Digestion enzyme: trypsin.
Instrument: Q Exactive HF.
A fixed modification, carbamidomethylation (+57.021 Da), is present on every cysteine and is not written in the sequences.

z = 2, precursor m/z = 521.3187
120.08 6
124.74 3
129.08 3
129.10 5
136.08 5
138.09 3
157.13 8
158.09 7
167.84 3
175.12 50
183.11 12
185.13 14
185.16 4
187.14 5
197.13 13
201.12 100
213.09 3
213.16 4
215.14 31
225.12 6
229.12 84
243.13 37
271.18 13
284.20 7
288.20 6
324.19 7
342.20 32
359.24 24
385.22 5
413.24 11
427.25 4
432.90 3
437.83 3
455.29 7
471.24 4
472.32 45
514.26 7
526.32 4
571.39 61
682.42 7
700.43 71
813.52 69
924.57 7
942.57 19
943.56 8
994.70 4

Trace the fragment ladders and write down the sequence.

The precursor m/z of 521.3187 at charge 2+ translates to a neutral mass of 1040.623 Da.

From the C-terminus, the y series, with water plus one proton (19.018) as its origin:
y1 175.12: +156.10 = R
y2 288.20: +113.08 = L/I
y3 359.24: +71.04 = A
y4 472.32: +113.08 = L/I
y5 571.39: +99.07 = V
y6 700.43: +129.04 = E
y7 813.52: +113.09 = L/I
y8 942.57: +129.05 = E
From: last y ion; to: whole peptide (MH+); difference: 99.06 = V

b ladder, starting at 1.007 for a proton, read from the N-terminus:
b2 229.12: +228.11 = a mass that would fit D + L/I, or E + V, or M + P
b3 342.20: +113.08 = L/I
b4 471.24: +129.04 = E

Peptide matched to the spectrum: VEIEVIAIR, computed mass 1040.623 Da. These steps cannot tell L from I.

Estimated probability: 0.99
Ion assignments: int(IA-CO) = 157.13, y1-NH3 = 158.09, y1 = 175.12, int(IA) = 185.13, int(VI-CO) = 185.16, a2 = 201.12, int(VI) = 213.16, int(EI-CO) = 215.14, int(EI-H2O) = 225.12, b2 = 229.12, int(EI) = 243.13, y2-NH3 = 271.18, int(VIA) = 284.20, y2 = 288.20, b3-H2O = 324.19, b3 = 342.20, y3 = 359.24, int(EVIA) = 413.24, y4-NH3 = 455.29, b4 = 471.24, y4 = 472.32, y5 = 571.39, y6-H2O = 682.42, y6 = 700.43, y7 = 813.52, y8 = 942.57